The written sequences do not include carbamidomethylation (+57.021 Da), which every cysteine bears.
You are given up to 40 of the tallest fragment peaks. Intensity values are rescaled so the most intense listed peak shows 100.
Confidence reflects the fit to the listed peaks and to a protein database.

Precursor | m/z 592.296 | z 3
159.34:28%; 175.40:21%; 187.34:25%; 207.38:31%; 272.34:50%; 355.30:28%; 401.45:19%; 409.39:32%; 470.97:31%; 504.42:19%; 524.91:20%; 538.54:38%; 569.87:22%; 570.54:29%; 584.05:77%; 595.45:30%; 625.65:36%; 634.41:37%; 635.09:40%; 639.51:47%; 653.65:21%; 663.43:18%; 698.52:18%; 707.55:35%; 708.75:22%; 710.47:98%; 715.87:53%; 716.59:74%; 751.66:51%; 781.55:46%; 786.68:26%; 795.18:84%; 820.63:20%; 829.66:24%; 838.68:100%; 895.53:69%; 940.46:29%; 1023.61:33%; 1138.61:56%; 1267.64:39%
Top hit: VSSAYEDQNAATHLIR
Match confidence: firm, 99%
Formula: C75H119N23O27; Calculated mass: 1773.8646 Da; Bonds covered: 13 of 15; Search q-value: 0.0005; Protein's organism: Pogona vitticeps; Neutral mass: 1773.866 Da; Residues the ladder does not order: L14-R16
Fragment annotation:
| m/z | ion |
|---|---|
| 401.45 | y3 |
| 538.54 | y4 |
| 639.51 | y5 |
| 710.47 | y6 |
| 781.55 | y7 |
| 895.53 | y8 |
| 1023.61 | y9 |
| 1138.61 | y10 |
| 569.87 | y10^2+ |
| 1267.64 | y11 |
| 634.41 | y11^2+ |
| 715.87 | y12^2+ |
| 751.66 | y13^2+ |
| 795.18 | y14^2+ |
| 838.68 | y15^2+ |
| 187.34 | b2 |
| 829.66 | y15-H2O^2+ |

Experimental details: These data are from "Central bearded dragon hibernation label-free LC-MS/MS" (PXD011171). The biological material was derived from Pogona vitticeps. The sample was digested using trypsin. Run on Orbitrap Fusion Lumos. Low-resolution MS/MS; allow 0.5 m/z on fragment masses.